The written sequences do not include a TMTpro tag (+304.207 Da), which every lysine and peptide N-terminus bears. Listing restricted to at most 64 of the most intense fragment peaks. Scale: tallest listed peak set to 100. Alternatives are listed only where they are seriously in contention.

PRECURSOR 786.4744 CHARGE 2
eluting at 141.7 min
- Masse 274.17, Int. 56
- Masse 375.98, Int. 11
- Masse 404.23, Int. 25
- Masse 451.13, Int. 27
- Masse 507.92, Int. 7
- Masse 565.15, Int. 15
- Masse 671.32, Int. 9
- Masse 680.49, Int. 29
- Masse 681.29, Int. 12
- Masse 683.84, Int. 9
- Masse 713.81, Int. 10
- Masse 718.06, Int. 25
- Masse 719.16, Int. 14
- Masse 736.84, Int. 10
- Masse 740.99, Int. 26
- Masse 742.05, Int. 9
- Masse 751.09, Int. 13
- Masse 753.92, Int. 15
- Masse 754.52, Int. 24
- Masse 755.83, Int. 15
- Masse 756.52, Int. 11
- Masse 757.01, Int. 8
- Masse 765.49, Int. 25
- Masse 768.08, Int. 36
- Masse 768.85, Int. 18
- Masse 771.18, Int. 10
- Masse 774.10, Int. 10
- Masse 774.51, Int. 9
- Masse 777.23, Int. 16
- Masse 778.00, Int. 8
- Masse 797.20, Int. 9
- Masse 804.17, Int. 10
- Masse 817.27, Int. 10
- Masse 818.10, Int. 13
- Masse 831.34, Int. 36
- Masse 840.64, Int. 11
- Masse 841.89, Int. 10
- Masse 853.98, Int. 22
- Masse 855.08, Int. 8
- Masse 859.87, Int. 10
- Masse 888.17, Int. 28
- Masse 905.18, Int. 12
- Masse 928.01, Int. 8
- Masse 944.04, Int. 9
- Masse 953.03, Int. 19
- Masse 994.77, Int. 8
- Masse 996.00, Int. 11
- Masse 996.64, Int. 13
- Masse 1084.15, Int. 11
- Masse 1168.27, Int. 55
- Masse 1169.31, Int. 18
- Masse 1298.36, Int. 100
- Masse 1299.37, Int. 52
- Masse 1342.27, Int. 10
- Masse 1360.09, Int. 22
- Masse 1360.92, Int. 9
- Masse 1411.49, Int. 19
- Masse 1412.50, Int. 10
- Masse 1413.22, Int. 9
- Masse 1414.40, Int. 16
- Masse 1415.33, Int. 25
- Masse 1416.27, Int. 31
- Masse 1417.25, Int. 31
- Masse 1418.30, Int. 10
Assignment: VSQVLGPVVDVR
Probability correct: 0.90
Calculated monoisotopic mass: 1570.9367 Da
Precursor mass error: -1.6 ppm
Matched intensity: 38%
Bond coverage: 5 of 11
Precursor neutral mass: 1570.934 Da
Residues whose order the peaks leave open: S2-V4, P7-D10, V11-R12
Peaks accounted for: 274.17 = y2 | 740.99 = y7 | 1168.27 = y11 | 718.06 = b4 | 831.34 = b5 | 888.17 = b6 | 1298.36 = b10 | 375.98 = a1 | 777.23 = prec-H2O^2+ | 719.16 = b4 isotope | 742.05 = y7 isotope | 1169.31 = y11 isotope | 1299.37 = b10 isotope

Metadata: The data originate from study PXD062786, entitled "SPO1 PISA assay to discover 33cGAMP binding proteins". This one is from Bacillus phage SPO1. The study asks which proteins in Bacillus phage SPO1-infected cell lysate bind the bacterial immune signal 3′3′-cGAMP, as part of discovering the anti-CBASS protein Acb4. Lysates were incubated with buffer, 3′3′-cGAMP or 3′3′-cGG, heated across a temperature gradient, and the soluble proteins were compared by TMT-multiplexed proteome integral solubility alteration (PISA) proteomics. Sample conditions: material: phage-infected cell lysate; extract: soluble protein after heat treatment (PISA); multiplexed conditions: buffer control, 3′3′-cGAMP 200 µM, 3′3′-cGG 200 µM; heat gradient 48–58 °C. Digestion of the proteins employed trypsin. Spectra were recorded on Orbitrap Eclipse using CID fragmentation. MS2 resolution: low (0.5 m/z tolerance).